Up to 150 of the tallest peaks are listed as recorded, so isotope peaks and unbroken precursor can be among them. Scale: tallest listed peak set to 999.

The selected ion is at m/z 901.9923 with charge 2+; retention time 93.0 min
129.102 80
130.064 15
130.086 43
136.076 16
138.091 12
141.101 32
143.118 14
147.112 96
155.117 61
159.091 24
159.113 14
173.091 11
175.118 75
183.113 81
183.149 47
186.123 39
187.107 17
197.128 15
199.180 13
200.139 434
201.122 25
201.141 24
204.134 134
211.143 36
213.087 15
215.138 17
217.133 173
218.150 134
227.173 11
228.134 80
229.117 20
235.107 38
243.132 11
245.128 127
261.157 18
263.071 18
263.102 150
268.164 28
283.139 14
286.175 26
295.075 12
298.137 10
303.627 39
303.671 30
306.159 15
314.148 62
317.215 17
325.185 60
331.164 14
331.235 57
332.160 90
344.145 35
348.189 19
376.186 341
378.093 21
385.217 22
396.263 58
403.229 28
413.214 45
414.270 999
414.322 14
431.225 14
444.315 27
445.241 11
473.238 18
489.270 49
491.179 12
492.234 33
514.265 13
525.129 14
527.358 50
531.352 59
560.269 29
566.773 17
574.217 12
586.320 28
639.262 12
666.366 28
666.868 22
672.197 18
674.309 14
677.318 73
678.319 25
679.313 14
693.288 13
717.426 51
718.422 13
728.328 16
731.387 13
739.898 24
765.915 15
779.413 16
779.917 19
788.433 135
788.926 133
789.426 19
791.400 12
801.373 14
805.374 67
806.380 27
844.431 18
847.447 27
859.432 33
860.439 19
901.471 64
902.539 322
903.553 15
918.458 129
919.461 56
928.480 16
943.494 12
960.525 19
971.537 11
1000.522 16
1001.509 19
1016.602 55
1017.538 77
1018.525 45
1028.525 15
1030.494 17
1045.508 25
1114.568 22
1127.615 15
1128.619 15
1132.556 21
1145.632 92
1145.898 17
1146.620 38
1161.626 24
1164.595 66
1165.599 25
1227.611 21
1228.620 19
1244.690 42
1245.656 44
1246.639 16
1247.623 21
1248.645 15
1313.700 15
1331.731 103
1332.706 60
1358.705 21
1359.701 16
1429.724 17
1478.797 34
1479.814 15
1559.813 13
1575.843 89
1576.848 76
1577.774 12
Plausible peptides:
- NLPFSVENK[Carbamidomethyl]WSLLAK - 0.70
Neutral mass: 1801.970 Da
Ion assignments: y1 (147.112), y2 (218.150), y3 (331.235), y4 (444.315), y5 (531.352), y6 (717.426), y8 (1016.602), y9 (1145.632), y10 (1244.690), y11 (1331.731), y11(2+) (666.366), y12 (1478.797), y12(2+) (739.898), y13 (1575.843), y13(2+) (788.433), b2 (228.134), b3 (325.185), y1-H2O (129.102), y1-NH3 (130.086), y2-NH3 (201.122), y9-H2O (1127.615), y9-NH3 (1128.619), y11-H2O (1313.700), y12-NH3(2+) (731.387), y13-H2O(2+) (779.413), y13-NH3(2+) (779.917), a2 (200.139), int PFS-H2O (314.148), int PFS (332.160), int PFSV (431.225), int LPFS (445.241), int PFSVE (560.269), int PFSVEN (674.309), Imm-W (159.091), a2+i (201.141), y11(2+)+i (666.868), y13+i (1576.848)

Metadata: Organisms in this study: Caenorhabditis elegans and Homo sapiens. Digested with trypsin. Fragmentation: HCD; instrument: Q Exactive HF.